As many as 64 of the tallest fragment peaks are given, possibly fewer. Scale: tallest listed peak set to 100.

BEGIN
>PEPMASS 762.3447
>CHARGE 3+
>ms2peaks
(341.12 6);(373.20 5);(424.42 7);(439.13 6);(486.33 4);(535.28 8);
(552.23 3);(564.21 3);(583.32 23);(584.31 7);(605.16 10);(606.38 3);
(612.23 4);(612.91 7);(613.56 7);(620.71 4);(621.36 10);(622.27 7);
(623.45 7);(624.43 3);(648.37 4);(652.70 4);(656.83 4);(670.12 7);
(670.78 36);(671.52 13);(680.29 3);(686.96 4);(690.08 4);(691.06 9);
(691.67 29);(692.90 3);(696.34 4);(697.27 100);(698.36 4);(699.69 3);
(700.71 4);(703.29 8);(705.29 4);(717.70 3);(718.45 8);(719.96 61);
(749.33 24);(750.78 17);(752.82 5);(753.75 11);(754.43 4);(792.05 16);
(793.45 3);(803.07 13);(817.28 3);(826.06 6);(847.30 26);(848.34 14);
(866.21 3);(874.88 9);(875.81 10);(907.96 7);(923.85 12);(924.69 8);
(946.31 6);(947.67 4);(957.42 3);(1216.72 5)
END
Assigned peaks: y3 = 373.20, y5 = 583.32, y7 = 847.30, y11 = 1216.72, y12 2+ = 686.96, y14 2+ = 792.05, y15 2+ = 875.81, y16 2+ = 923.85, b3 = 439.13, b5 = 703.29, b8 2+ = 535.28, b12 2+ = 719.96, y7-H3PO4 = 749.33, y9-H3PO4 = 947.67, b3-H3PO4 = 341.12, b5-H3PO4 = 605.16, b14-H3PO4 2+ = 803.07, b16-H3PO4 2+ = 907.96, y5 iso1 = 584.31, y7 iso1 = 848.34
Best hit: DRS[Phospho]PS[Phospho]PLRGNVVPS[Phospho]PLPTR, confident, 99%
Calculated mass: 2284.0168 Da | Precursor error: -2.0 ppm | Share of listed intensity explained: 41% | Bond coverage: 8 of 18 | Taxon: Mus musculus | Order not fixed by the main ion series: D1-S3, P6-L7, G9-V12, P13-S14, P15-L16, P17-R19

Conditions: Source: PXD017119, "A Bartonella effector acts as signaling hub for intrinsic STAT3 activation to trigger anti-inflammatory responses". The sample derives from Mus musculus. Experimental condition: strain: JAWS II; extract: TiO2 phosphopeptide enrichment. Data acquired on LTQ Orbitrap Elite. MS2 resolution: low (0.5 m/z tolerance).